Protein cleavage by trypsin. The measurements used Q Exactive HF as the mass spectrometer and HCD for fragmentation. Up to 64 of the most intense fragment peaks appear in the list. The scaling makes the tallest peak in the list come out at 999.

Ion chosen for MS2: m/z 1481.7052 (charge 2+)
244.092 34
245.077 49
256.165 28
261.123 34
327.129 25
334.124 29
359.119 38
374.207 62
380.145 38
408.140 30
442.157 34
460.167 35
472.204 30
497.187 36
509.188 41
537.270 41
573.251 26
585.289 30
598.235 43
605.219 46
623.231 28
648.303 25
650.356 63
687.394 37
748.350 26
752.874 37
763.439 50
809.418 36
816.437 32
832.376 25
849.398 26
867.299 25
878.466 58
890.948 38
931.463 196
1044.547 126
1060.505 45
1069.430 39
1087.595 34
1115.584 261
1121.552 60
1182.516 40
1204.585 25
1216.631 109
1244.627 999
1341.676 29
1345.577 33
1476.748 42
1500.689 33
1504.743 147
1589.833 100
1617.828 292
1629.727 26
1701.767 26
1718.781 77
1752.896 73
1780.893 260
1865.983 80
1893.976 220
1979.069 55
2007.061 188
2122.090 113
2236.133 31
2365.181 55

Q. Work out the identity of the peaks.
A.
mz,ion
334.124,y3
497.187,y4
598.235,y5
1069.430,y9
1182.516,y10
1345.577,y11
1718.781,y14
256.165,b3
687.394,b6
816.437,b7
931.463,b8
1044.547,b9
1115.584,b10
1244.627,b11
1341.676,b12
1504.743,b13
752.874,b13^2
1617.828,b14
809.418,b14^2
1780.893,b15
890.948,b15^2
1893.976,b16
2007.061,b17
2122.090,b18
2236.133,b19
2365.181,b20
1701.767,y14-NH3
1087.595,a10
1216.631,a11
1476.748,a13
1589.833,a14
1752.896,a15
1865.983,a16
1979.069,a17
244.092,NE internal
245.077,ED internal
261.123,PY internal
359.119,DNE internal
374.207,PYL internal
380.145,TYD internal
408.140,YDE internal
460.167,DNET internal
472.204,LDNE internal
509.188,ETYD internal
537.270,PYLY internal
650.356,PYLYL internal
763.439,PYLYLL internal

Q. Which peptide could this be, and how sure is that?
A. AIAFQREDLAEPYLYLLDNETYDEA
Confidence: 99%

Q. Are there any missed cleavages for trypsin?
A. Missed sites: 1, after R6.

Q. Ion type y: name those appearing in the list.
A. y3, y4, y5, y9, y10, y11 and y14.